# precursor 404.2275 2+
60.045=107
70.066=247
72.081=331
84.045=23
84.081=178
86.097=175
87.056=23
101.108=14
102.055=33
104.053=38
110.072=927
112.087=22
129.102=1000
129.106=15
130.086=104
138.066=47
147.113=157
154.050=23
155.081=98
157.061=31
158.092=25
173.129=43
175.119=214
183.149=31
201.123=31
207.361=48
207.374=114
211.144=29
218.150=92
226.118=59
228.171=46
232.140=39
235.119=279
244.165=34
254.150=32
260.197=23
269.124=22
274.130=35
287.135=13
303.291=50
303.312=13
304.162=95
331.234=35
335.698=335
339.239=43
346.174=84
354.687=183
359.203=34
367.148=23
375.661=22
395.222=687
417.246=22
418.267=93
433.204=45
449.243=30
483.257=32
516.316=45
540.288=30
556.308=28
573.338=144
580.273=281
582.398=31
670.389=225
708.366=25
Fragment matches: imm P = 70.07, imm V = 72.08, imm E-H2O = 84.05, imm L/I = 86.10, imm E = 102.06, imm H = 110.07, imm R-NH3 = 112.09, int. PG = 155.08, y1-NH3 = 158.09, y1 = 175.12, b2 = 235.12, int. PGV = 254.15, b3-H2O = 274.13, y2-NH3 = 287.14, y2 = 304.16, y6²⁺ = 335.70, precursor-H2O²⁺ = 395.22, y3 = 417.25, y4 = 516.32, y5-NH3 = 556.31, y5 = 573.34, y6 = 670.39
Peptide matches:
  HPGVLER, probability 99%
Mods: none | Chemical formula: C35H58N12O10 | Mass error: +0.7 ppm | Share of listed intensity explained: 54% | Source protein: Nuclear receptor corepressor 2 (Ncor2, Q9WU42) | Residues: 1119-1125 | Measured neutral mass: 806.440 Da

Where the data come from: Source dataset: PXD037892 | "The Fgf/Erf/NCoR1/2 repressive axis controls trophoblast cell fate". Species sampled: Mus musculus. Sample details: strain: TSGFP trophoblast stem cell line; material: trophoblast stem cells; genotype: Tbl1x-3xFlag overexpression; treatment: PD0325901; dose: 3 µM; extract: anti-FLAG co-immunoprecipitation of nuclear extract, on-bead digest; method: Q Exactive HF. The protease here was trypsin. Ion dissociation was performed by HCD.